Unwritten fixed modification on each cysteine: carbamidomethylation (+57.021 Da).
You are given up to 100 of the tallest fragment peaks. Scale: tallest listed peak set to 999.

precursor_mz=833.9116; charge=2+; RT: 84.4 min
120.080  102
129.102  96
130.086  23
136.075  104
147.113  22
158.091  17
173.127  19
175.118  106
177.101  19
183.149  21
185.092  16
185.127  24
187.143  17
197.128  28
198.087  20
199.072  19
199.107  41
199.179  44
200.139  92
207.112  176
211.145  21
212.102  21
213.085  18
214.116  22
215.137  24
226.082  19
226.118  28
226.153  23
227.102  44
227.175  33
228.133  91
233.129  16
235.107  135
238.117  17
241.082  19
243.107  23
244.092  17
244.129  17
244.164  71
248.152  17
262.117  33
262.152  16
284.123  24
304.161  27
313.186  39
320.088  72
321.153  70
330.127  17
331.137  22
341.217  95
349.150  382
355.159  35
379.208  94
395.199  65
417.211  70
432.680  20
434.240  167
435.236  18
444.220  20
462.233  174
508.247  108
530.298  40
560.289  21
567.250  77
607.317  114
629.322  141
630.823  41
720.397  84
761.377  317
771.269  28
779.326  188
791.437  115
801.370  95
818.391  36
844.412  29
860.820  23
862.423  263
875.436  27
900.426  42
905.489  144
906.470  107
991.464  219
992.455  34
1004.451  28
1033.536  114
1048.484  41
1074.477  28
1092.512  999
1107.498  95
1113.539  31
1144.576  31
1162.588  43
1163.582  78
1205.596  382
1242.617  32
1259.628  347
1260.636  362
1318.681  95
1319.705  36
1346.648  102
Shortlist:
1) SFNLITETPTETASR - 0.90
Formula: C71H115N19O27; Precursor mass error: -7.4 ppm; Matched intensity: 51%; Bond coverage: 9 of 14; Species: Mytilus edulis; Residues the ladder does not order: S1-F2, P9-A13
What each peak is: 175.118 -> y1; 262.152 -> y2; 761.377 -> y7; 862.423 -> y8; 991.464 -> y9; 1092.512 -> y10; 1205.596 -> y11; 1318.681 -> y12; 235.107 -> b2; 349.150 -> b3; 462.233 -> b4; 158.091 -> y1-NH3; 417.211 -> y4-NH3; 844.412 -> y8-H2O; 331.137 -> b3-H2O; 444.220 -> b4-H2O; 207.112 -> a2; 321.153 -> a3; 434.240 -> a4; 187.143 -> int IT-CO; 197.128 -> int IT-H2O; 199.107 -> int TP; 199.179 -> int LI-CO; 200.139 -> int NL-CO; 215.137 -> int IT; 227.175 -> int LI; 228.133 -> int NL; 262.117 -> int FN; 341.217 -> int NLI; 120.080 -> imm F
Probably mixed in: GDM(ox)SPEQNALVEGFR (2+), giving 320.088 -> b3; 379.208 -> y3; 508.247 -> y4; 607.317 -> y5; 720.397 -> y6; 791.437 -> y7; 1033.536 -> y9; 1162.588 -> y10; 1259.628 -> y11

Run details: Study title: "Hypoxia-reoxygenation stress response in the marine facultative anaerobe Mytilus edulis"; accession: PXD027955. The sample was obtained from Mytilus edulis. The sample: material: digestive gland mitochondria; extract: phosphoprotein enrichment; treatment: normoxic control. The protein sample was treated with trypsin for digestion. Source instrument: Q Exactive.